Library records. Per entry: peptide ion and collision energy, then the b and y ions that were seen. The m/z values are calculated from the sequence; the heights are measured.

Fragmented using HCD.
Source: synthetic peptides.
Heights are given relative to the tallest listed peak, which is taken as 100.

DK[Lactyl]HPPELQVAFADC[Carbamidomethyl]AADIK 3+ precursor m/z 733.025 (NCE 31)
m/z 147.113 intensidad 100.0 y1
m/z 260.197 intensidad 75.6 y2
m/z 316.150 intensidad 43.7 b2
m/z 375.224 intensidad 15.1 y3
m/z 388.682 intensidad 8.1 b6^2
m/z 396.681 intensidad 2.8 y7^2
m/z 445.224 intensidad 76.6 b7^2
m/z 446.261 intensidad 17.4 y4
m/z 453.209 intensidad 47.2 b3
m/z 509.254 intensidad 41.7 b8^2
m/z 517.298 intensidad 21.1 y5
m/z 558.788 intensidad 16.3 b9^2
m/z 590.787 intensidad 6.4 y11^2
m/z 594.306 intensidad 6.9 b10^2
m/z 667.841 intensidad 6.7 b11^2
m/z 703.359 intensidad 48.5 b12^2
m/z 776.357 intensidad 25.6 b6
m/z 889.441 intensidad 59.0 b7
m/z 911.925 intensidad 17.0 b16^2
m/z 1017.500 intensidad 48.0 b8
m/z 1025.981 intensidad 4.9 b18^2
m/z 1081.498 intensidad 4.4 y10
m/z 1116.568 intensidad 11.1 b9
m/z 1187.605 intensidad 41.0 b10

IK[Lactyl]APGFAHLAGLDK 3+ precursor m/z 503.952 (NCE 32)
m/z 147.113 intensidad 8.8 y1
m/z 262.140 intensidad 3.1 y2
m/z 314.207 intensidad 6.6 b2
m/z 375.224 intensidad 0.9 y3
m/z 377.216 intensidad 2.3 y7^2
m/z 379.216 intensidad 0.7 b7^2
m/z 385.245 intensidad 2.1 b3
m/z 412.735 intensidad 0.1 y8^2
m/z 432.245 intensidad 1.6 y4
m/z 503.282 intensidad 84.5 y5
m/z 504.287 intensidad 100.0 b9^2
m/z 514.780 intensidad 0.7 y10^2
m/z 539.319 intensidad 1.4 b5
m/z 563.306 intensidad 11.9 y11^2
m/z 598.825 intensidad 6.5 y12^2
m/z 616.366 intensidad 2.5 y6
m/z 624.859 intensidad 0.2 b12^2
m/z 698.883 intensidad 0.7 y13^2
m/z 753.425 intensidad 1.1 y7
m/z 757.424 intensidad 1.1 b7
m/z 824.462 intensidad 2.0 y8
m/z 971.531 intensidad 0.3 y9
m/z 1028.552 intensidad 2.7 y10
m/z 1125.605 intensidad 1.5 y11

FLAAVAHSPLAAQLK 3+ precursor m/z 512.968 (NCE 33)
m/z 147.113 intensidad 65.2 y1
m/z 260.197 intensidad 42.1 y2
m/z 261.160 intensidad 64.8 b2
m/z 332.197 intensidad 8.6 b3
m/z 370.737 intensidad 10.5 y7^2
m/z 388.255 intensidad 13.7 y3
m/z 399.219 intensidad 15.5 b8^2
m/z 459.293 intensidad 15.3 y4
m/z 482.782 intensidad 35.3 y9^2
m/z 518.301 intensidad 16.8 y10^2
m/z 530.330 intensidad 23.1 y5
m/z 567.835 intensidad 15.7 y11^2
m/z 603.354 intensidad 21.9 y12^2
m/z 638.872 intensidad 64.4 y13^2
m/z 643.414 intensidad 9.1 y6
m/z 695.414 intensidad 19.9 y14^2
m/z 740.466 intensidad 100.0 y7
m/z 827.499 intensidad 82.3 y8
m/z 964.557 intensidad 51.3 y9
m/z 1035.595 intensidad 24.4 y10
m/z 1134.663 intensidad 10.8 y11

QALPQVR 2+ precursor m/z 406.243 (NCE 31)
m/z 175.119 intensidad 12.2 y1
m/z 200.103 intensidad 14.6 b2
m/z 250.153 intensidad 53.1 y4^2
m/z 274.187 intensidad 7.5 y2
m/z 306.695 intensidad 2.4 y5^2
m/z 313.187 intensidad 9.2 b3
m/z 342.214 intensidad 0.6 y6^2
m/z 402.246 intensidad 8.8 y3
m/z 410.240 intensidad 0.4 b4
m/z 499.299 intensidad 100.0 y4
m/z 538.298 intensidad 0.1 b5
m/z 612.383 intensidad 28.5 y5
m/z 637.367 intensidad 0.2 b6
m/z 683.420 intensidad 7.0 y6